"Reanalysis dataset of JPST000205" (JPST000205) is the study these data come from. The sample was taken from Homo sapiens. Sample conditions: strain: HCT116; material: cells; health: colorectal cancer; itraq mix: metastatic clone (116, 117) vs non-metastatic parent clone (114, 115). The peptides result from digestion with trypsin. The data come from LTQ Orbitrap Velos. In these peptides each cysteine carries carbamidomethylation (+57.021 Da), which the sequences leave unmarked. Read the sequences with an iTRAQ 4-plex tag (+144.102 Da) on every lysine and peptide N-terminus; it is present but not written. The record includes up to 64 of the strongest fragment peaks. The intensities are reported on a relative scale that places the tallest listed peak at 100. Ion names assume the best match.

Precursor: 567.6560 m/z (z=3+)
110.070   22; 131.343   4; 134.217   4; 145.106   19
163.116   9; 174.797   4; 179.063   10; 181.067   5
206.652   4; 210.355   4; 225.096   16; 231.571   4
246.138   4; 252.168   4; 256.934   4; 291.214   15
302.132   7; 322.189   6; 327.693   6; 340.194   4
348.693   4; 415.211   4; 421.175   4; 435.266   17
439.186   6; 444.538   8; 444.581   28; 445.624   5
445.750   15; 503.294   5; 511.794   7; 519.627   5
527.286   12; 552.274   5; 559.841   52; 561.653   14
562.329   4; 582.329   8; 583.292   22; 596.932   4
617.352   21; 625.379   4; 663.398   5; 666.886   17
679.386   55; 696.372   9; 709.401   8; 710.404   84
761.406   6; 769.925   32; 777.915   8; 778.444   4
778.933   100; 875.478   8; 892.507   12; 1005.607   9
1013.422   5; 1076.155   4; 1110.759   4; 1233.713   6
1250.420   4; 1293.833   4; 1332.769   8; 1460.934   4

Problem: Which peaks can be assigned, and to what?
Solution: 110.070 imm H, 145.106 whole tag, 291.214 y1, 302.132 internal SVD, 340.194 y5^2, 348.693 b5^2, 415.211 internal SVDL, 435.266 y3, 503.294 y8^2, 511.794 b8^2, 559.841 y9^2, 561.653 prec-H2O^3, 582.329 y4, 583.292 b4, 617.352 y10^2, 666.886 y11^2, 679.386 y5, 696.372 b5, 710.404 y12^2, 875.478 y7-NH3, 892.507 y7, 1233.713 y10, 1332.769 y11

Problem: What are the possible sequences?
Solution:
- HSVDLIGRPFGSK (prob. 99%)

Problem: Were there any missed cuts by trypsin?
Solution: Count: 0.